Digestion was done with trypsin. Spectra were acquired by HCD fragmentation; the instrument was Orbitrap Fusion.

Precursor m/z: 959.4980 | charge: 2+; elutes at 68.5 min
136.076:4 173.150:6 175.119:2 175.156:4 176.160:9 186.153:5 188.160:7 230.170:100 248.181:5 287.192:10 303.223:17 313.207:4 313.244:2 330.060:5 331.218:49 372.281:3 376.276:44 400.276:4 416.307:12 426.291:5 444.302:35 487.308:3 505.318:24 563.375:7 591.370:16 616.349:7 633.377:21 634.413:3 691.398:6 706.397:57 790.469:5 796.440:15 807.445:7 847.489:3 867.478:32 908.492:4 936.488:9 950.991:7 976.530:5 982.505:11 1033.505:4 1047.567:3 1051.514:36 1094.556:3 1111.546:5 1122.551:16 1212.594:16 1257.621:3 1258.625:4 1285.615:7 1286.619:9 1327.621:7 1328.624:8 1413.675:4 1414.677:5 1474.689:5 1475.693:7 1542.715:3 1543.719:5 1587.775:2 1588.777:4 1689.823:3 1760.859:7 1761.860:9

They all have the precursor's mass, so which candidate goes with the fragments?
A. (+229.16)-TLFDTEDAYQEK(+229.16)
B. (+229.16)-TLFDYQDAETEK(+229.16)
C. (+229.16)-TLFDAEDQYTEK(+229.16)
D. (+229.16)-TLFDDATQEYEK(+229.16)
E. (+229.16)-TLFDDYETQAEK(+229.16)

Answer: A
Matching b and y ions: 22 for A, 12 for B, 12 for C, 12 for D and 12 for E.

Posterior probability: 0.99
Ions assigned: {"y(1)": 376.276, "y(2)": 505.318, "y(3)": 633.377, "y(4)": 796.440, "y(5)": 867.478, "y(6)": 982.505, "y(7)": 1111.546, "y(8)": 1212.594, "y(9)": 1327.621, "y(10)": 1474.689, "y(11)": 1587.775, "b(1)": 331.218, "b(2)": 444.302, "b(3)": 591.370, "b(4)": 706.397, "b(5)": 807.445, "b(6)": 936.488, "b(7)": 1051.514, "b(8)": 1122.551, "b(9)": 1285.615, "b(10)": 1413.675, "b(11)": 1542.715, "y(2)-H2O": 487.308, "y(3)-NH3": 616.349, "b(2)-H2O": 426.291, "b(7)-H2O": 1033.505, "a(1)": 303.223, "a(2)": 416.307, "a(3)": 563.375, "a(6)": 908.492, "a(8)": 1094.556, "a(9)": 1257.621, "precursor-NH3++": 950.991, "Y immonium": 136.076, "whole tag": 230.170, "a(9) 13C": 1258.625, "b(9) 13C": 1286.619, "y(9) 13C": 1328.624, "b(10) 13C": 1414.677, "y(10) 13C": 1475.693, "b(11) 13C": 1543.719, "y(11) 13C": 1588.777}